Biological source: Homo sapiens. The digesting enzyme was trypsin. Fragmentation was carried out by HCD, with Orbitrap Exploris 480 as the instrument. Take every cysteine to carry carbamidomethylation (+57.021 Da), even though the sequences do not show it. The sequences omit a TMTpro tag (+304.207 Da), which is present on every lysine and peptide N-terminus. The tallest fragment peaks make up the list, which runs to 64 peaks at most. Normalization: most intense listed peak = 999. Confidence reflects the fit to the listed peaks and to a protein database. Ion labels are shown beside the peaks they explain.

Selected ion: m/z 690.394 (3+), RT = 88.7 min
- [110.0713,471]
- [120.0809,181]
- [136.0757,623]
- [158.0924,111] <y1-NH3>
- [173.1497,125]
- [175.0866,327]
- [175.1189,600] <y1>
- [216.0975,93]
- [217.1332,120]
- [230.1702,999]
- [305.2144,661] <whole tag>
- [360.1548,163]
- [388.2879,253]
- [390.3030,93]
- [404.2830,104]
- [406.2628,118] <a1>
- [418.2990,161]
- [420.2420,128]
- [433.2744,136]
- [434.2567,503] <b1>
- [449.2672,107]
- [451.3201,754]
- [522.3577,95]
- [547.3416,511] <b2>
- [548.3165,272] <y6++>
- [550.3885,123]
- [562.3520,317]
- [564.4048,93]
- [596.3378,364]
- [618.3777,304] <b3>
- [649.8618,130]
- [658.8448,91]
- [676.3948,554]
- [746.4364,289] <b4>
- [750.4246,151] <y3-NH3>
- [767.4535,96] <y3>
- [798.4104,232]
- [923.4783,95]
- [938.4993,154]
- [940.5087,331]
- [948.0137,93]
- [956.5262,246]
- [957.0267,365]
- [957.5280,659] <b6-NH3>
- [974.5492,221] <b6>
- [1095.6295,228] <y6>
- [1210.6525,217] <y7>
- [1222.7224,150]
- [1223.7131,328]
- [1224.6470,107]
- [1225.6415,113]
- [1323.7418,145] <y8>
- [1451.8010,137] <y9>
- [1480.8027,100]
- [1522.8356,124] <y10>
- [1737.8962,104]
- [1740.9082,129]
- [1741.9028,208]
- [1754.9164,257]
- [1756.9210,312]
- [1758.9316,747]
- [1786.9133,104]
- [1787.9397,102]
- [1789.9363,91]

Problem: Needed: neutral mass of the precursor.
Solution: Taking the proton mass 1.00728 off the m/z and then multiplying by 3 gives 2068.160 Da.

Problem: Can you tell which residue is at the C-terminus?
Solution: Arginine, symbol R.

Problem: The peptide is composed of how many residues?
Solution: Residue count: 12.

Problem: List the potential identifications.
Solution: ELAQLDQSICKR, probability 0.99

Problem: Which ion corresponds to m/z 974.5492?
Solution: The ion observed at m/z 974.5492 is b6. It represents the first 6 residues (ELAQLD), charge 1+.

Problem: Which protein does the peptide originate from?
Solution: Divergent protein kinase domain 2A (DIPK2A, Q8NDZ4), residues 117 to 128.